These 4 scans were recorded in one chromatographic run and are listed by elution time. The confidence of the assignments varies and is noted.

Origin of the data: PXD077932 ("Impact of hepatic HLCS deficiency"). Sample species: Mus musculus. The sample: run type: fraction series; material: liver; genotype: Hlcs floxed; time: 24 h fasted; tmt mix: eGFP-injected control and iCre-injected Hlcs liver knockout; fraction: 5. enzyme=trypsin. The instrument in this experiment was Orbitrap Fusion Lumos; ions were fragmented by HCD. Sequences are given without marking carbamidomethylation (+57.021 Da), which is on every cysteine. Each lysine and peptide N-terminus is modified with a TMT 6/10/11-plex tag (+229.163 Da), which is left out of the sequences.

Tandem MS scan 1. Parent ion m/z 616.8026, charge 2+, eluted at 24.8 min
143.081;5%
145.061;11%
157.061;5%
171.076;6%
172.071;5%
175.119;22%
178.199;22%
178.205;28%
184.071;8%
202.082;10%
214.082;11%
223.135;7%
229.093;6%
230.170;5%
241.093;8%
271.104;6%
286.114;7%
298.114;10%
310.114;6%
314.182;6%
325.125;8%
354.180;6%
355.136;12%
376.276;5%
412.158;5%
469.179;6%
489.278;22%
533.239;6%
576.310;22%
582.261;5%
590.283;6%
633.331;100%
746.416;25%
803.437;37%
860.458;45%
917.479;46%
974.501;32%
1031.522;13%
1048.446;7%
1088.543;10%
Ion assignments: no assignments
Proposed peptide: no peptide assigned

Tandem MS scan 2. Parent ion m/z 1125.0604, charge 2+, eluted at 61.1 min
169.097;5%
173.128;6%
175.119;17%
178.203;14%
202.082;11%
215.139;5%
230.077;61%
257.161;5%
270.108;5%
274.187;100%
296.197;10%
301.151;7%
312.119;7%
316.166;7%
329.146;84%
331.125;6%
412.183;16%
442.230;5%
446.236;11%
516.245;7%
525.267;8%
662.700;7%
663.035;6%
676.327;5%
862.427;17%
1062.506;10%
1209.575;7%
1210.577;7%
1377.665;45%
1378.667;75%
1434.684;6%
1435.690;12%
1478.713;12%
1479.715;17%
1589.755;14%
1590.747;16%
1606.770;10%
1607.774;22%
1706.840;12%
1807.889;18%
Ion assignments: no assignments
Proposed peptide: no reliable match

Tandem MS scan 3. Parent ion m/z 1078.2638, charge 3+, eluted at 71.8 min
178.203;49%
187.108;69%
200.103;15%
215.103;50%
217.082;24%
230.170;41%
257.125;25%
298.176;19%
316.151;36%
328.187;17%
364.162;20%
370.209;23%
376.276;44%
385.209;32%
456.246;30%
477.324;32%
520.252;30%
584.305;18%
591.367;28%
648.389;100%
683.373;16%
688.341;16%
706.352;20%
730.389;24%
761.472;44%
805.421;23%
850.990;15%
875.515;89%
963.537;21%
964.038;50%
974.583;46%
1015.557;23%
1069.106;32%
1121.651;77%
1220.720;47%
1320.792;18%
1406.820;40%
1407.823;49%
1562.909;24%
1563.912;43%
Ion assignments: no assignments
Proposed peptide: unknown

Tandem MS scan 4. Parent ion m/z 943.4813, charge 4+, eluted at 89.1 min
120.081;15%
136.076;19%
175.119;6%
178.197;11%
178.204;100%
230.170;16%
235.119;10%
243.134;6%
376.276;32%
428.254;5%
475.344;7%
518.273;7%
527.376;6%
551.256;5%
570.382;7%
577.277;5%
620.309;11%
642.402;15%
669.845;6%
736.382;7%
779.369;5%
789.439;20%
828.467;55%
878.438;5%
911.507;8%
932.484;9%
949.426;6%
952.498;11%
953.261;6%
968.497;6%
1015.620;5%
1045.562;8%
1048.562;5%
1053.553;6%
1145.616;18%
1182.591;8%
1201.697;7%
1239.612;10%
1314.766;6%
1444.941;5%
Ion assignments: no assignments
Proposed peptide: unassigned